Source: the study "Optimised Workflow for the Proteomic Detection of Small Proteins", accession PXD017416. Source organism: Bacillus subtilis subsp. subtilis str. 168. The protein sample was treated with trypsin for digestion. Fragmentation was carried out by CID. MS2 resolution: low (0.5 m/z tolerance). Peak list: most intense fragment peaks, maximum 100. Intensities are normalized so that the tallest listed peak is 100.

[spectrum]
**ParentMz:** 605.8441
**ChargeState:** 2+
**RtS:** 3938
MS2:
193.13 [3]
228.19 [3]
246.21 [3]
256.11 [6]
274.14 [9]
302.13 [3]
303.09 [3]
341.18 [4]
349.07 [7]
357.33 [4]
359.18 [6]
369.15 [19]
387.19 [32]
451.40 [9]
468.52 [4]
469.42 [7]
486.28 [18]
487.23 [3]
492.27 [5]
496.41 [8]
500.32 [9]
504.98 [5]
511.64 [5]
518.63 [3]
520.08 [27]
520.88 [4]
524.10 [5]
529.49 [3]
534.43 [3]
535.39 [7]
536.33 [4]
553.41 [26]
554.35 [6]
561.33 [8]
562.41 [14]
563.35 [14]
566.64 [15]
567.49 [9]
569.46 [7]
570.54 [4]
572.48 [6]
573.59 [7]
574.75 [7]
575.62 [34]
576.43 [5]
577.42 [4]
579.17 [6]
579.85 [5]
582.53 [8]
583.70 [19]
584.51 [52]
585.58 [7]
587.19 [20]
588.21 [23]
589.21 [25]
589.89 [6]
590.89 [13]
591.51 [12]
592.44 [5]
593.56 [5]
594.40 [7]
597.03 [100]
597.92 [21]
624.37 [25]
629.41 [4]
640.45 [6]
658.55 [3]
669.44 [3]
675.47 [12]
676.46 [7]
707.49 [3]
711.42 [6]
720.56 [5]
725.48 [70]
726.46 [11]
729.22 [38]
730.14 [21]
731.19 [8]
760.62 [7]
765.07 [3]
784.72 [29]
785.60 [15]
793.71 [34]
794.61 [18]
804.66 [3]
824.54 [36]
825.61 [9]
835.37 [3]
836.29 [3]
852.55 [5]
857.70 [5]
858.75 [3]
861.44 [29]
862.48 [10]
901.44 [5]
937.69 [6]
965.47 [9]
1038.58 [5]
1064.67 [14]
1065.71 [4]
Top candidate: [Carbamyl]-ETLVTAGHIVK
Estimated probability: 0.80
Other candidates: none found
Peak identities: 597.03 (parent-H2O++), 725.48 (y7), 824.54 (y8), 387.19 (b3), 520.08 (y10++), 553.41 (y5), 624.37 (y6), 587.19 (b5), 369.15 (b3-H2O), 486.28 (b4), 1064.67 (b10), 726.46 (y7 13C), 965.47 (b9), 274.14 (b2), 825.61 (y8 13C), 496.41 (y4), 535.39 (y5-H2O), 640.45 (b6-H2O), 937.69 (y9), 554.35 (y5 13C), 256.11 (b2-H2O), 852.55 (b8), 1038.58 (y10), 1065.71 (b10 13C), 707.49 (y7-H2O), 228.19 (y2-H2O), 487.23 (b4 13C)